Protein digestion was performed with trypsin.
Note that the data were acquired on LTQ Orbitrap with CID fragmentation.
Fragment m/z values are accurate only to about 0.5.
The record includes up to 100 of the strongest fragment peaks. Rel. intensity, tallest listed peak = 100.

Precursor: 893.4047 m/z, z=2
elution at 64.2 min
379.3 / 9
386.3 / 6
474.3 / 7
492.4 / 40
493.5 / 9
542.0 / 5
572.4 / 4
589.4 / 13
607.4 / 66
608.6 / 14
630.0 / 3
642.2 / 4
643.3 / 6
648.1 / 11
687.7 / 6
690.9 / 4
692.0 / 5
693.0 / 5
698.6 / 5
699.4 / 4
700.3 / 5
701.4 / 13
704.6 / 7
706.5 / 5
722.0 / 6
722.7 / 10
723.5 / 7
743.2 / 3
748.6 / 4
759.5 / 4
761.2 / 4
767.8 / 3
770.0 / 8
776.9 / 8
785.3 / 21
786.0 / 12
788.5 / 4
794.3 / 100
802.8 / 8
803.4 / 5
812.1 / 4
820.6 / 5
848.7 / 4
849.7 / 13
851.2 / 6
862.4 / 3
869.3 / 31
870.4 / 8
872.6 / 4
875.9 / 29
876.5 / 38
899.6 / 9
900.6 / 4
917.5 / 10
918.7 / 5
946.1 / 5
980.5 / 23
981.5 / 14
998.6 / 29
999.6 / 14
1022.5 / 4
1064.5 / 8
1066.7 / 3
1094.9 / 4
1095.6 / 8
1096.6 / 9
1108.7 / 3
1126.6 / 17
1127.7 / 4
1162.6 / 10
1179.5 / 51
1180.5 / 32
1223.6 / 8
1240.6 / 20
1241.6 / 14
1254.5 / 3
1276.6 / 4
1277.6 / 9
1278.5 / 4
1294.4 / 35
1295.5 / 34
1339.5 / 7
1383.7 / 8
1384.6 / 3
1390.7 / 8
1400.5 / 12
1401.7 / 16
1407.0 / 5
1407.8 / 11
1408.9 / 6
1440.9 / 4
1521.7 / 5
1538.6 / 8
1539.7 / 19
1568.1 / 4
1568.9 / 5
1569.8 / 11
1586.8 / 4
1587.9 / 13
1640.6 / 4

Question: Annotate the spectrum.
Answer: 379.3 y3, 386.3 b3, 474.3 y4-H2O, 492.4 y4, 493.5 y4 isotope, 589.4 y5-H2O, 607.4 y5, 642.2 b5-H2O, 643.3 b5-NH3, 770.0 b12^2, 788.5 b6, 794.3 y12^2, 869.3 y7, 870.4 y7 isotope, 917.5 b7, 980.5 y8-H2O, 981.5 y8-H2O isotope, 998.6 y8, 999.6 y8 isotope, 1064.5 b8, 1126.6 y9, 1127.7 y9 isotope, 1162.6 b9-NH3, 1179.5 b9, 1180.5 b9 isotope, 1223.6 y10-NH3, 1240.6 y10, 1241.6 y10 isotope, 1276.6 b10-H2O, 1277.6 b10-NH3, 1278.5 b10-NH3 isotope, 1294.4 b10, 1295.5 b10 isotope, 1383.7 y11-NH3, 1384.6 y11-NH3 isotope, 1390.7 b11-NH3, 1400.5 y11, 1407.8 b11, 1408.9 b11 isotope, 1521.7 b12-NH3, 1538.6 b12, 1586.8 y12

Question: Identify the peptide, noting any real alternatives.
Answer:
- AQWC[+57.0215]NKEFDDLMTK | 99%

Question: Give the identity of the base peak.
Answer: Ion y12^2 is the peak at m/z 794.3: the last 12 residues (WCNKEFDDLMTK), charge 2+.

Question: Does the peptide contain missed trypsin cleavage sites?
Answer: Missed cleavage count: 1; located after K6.

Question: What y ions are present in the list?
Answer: y3, y4, y5, y7, y8, y9, y10, y11 and y12.